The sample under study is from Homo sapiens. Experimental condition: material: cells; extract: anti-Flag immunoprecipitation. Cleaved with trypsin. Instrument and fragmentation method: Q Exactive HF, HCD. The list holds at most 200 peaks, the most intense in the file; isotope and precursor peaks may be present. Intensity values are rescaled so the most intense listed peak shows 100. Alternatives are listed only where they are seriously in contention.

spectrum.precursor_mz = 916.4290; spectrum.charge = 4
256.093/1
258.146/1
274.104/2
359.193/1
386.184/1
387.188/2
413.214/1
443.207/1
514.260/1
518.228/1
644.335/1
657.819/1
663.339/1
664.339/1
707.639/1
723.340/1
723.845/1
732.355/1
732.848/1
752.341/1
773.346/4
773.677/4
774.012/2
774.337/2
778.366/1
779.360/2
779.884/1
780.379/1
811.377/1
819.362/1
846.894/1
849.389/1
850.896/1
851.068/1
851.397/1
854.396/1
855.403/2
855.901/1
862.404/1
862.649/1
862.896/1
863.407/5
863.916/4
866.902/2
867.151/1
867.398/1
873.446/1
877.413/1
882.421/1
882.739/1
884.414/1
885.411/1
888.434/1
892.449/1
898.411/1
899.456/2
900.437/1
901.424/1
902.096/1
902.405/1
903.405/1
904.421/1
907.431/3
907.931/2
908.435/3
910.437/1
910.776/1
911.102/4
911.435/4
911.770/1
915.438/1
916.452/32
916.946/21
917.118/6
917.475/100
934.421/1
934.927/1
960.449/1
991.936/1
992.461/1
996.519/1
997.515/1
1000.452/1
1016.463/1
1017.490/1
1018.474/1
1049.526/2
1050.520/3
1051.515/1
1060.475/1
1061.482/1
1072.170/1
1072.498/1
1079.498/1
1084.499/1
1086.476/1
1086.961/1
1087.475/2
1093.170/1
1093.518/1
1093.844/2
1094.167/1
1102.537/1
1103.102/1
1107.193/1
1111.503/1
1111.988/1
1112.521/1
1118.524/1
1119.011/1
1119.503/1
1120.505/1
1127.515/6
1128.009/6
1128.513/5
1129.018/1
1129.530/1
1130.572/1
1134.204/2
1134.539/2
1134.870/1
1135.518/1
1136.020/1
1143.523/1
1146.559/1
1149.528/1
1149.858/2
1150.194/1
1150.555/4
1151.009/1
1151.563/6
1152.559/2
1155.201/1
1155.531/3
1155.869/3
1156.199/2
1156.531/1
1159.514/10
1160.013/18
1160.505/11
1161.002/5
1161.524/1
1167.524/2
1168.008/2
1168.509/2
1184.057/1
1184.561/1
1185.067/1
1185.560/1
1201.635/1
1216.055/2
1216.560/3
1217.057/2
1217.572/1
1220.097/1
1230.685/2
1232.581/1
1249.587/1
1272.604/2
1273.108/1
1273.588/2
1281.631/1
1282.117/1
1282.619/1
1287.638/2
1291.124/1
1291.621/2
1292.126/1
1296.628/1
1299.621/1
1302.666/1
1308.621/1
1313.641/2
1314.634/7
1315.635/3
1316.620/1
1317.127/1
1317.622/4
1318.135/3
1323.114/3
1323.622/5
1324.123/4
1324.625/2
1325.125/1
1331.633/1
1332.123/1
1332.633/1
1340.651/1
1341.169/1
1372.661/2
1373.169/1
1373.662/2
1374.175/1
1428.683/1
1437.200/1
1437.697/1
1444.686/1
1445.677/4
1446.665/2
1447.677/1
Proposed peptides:
#1 AQWGSNM(ox)QVTLIPTHDSEVM(ox)REWYQETHEK (fairly confident)
Chemical formula: C158H236N44O53S2; Theoretical neutral mass: 3661.6566 Da; Error: +8.3 ppm; Backbone bonds with an ion: 14 of 29; Protein: Microtubule-associated protein 1B (MAP1B, P46821); Neutral mass: 3661.687 Da
Peak labels:
y18 2+ 13C: 1160.013
y18 2+ 13C2: 1160.505
y18 2+: 1159.514
y18-CH4SO 2+ 13C: 1128.009
y18-CH4SO 2+: 1127.515
y21 2+ 13C: 1323.622
y18 2+ 13C3: 1161.002
y18-CH4SO 2+ 13C2: 1128.513
y18 3+ 13C: 773.677
y18 3+: 773.346
y21 2+ 13C2: 1324.123
y28 3+ 13C2: 1155.869
y21 2+: 1323.114
y28 3+ 13C: 1155.531
y19 2+ 13C: 1216.560
y22 2+ 13C2: 1373.662
y21 2+ 13C3: 1324.625
y28 3+ 13C3: 1156.199
y19 2+: 1216.055
y18 3+ 13C2: 774.012
y19 2+ 13C2: 1217.057
y20 2+: 1272.604
y21-CH4SO 2+ 13C: 1291.621
y22 2+: 1372.661
b3: 386.184
y20 2+ 13C: 1273.108
y18-NH3 2+: 1151.009
y22 2+ 13C: 1373.169
y19-CH4SO 2+ 13C: 1184.561
b23 3+ 13C: 910.776
y7: 934.421
y21-CH4SO 2+ 13C2: 1292.126
y16 2+: 1060.475
y4: 514.260
y18-CH4SO 2+ 13C3: 1129.018
y28 3+: 1155.201
b11: 1232.581
y21-CH4SO 2+: 1291.124
y19-CH4SO 2+: 1184.057
y19-CH4SO 2+ 13C3: 1185.560
y21 3+: 882.421
y19-CH4SO 2+ 13C2: 1185.067
y3: 413.214
b23 3+: 910.437
y15 2+: 991.936
y22 2+ 13C3: 1374.175
b4: 443.207
y22-CH4SO 2+: 1340.651
y11 3+: 518.228
y2-H2O: 258.146
y27 3+: 1093.170